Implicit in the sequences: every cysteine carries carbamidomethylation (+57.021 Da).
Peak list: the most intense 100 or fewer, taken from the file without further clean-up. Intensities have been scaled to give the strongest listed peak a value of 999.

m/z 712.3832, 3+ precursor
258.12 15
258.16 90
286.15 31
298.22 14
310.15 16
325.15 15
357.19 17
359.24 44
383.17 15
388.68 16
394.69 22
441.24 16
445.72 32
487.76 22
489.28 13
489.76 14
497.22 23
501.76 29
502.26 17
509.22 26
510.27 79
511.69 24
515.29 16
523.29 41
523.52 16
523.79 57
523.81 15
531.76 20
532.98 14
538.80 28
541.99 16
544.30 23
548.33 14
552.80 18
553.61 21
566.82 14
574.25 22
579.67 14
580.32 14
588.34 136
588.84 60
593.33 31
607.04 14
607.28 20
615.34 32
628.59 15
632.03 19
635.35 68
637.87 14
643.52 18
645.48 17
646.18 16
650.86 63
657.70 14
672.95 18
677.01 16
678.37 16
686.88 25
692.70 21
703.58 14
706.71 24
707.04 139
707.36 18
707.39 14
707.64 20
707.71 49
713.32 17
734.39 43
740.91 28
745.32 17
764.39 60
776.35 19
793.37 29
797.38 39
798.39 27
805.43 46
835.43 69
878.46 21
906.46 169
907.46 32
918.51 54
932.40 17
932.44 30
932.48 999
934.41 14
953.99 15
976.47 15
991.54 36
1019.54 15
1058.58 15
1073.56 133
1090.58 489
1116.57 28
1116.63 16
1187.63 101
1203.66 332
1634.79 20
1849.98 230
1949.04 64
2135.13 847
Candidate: WVNQQHIIALPAEEFALR [0.99]
Modifications: none
Elemental formula: C99H151N27O26
Share of listed intensity explained: 70%
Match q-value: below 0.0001
Observed mass: 2134.128 Da
Fragment annotation: 258.16 a2, 286.15 b2, 359.24 y3, 383.17 b3-NH3, 388.68 b6-NH3++, 489.28 y4-NH3, 501.76 b8-NH3++, 502.26 b8-NH3++ isotope, 510.27 b8++, 523.29 y9++, 574.25 int(PAEEF), 593.33 b10-H2O++, 615.34 y11++, 635.35 y5, 650.86 b11++, 706.71 precursor-NH3+++, 764.39 y6, 776.35 b6-NH3, 793.37 b6, 835.43 y7, 878.46 a7, 906.46 b7, 907.46 b7 isotope, 932.48 y8, 991.54 a8, 1019.54 b8, 1073.56 b9-NH3, 1090.58 b9, 1116.63 y10, 1203.66 b10, 1849.98 y16, 1949.04 y17, 2135.13 precursor

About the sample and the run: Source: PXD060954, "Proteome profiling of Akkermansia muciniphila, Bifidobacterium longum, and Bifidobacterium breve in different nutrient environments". The analysed material came from Akkermansia muciniphila ATCC BAA-835. Sample conditions: strain: ATCC BAA-835; treatment: monoculture; medium: BHI base medium; material: cell pellet; time: 24 h. Proteolytic enzyme: trypsin. The instrument was timsTOF Pro.